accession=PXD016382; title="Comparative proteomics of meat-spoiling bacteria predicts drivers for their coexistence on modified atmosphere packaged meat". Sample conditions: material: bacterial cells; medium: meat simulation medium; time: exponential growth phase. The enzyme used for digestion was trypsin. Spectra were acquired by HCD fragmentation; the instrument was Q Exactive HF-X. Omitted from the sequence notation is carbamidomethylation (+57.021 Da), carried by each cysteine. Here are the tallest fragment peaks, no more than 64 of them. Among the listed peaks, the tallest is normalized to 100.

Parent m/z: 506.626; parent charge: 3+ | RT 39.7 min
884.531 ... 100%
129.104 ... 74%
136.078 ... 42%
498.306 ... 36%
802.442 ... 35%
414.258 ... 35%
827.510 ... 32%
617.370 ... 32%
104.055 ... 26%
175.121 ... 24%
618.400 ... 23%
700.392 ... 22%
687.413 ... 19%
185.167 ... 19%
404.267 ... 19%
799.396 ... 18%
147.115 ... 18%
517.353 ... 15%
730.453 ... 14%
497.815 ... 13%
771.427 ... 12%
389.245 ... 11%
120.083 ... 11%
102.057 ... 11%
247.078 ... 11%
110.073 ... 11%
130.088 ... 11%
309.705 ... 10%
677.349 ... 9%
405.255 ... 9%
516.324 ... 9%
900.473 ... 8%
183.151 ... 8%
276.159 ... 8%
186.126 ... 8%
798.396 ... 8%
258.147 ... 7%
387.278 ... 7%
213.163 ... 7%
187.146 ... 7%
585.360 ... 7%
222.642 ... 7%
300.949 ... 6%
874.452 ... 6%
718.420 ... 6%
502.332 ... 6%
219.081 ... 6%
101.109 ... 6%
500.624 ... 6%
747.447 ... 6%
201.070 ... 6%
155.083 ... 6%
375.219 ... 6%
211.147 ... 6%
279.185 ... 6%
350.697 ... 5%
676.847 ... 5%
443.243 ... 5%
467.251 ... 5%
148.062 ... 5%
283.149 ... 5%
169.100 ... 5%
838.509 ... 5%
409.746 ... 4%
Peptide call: FRAPIDAETITKR [very high, 99%]
Modified residues: none
Formula: C67H112N20O20
Matched intensity: 21%
Bonds covered: 8 of 12
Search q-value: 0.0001
Protein match: Pitrilysin family protein (RAK27_06505, A0AAW9K1V1)
Location: 28-40
Observed mass: 1516.856 Da
Stretches of unproven order: F1-A3, P4-I5, T11-K12
Interpreted peaks:
101.11,K immonium
102.06,E immonium
120.08,F immonium
175.12,y1
309.71,y5++
350.70,b6++
375.22,b3
404.27,y3
409.75,y7++
500.62,prec-H2O+++
517.35,y4
585.36,b5
618.40,y5
700.39,b6
747.45,y6
771.43,b7
900.47,b8
Another precursor seems to contribute: KGPLTEVLR, 2+, precursor 506.82. Ions: b2 186.13, y3 387.28, y4 516.32, y5 617.37, y6 730.45, y7 827.51, y8 884.53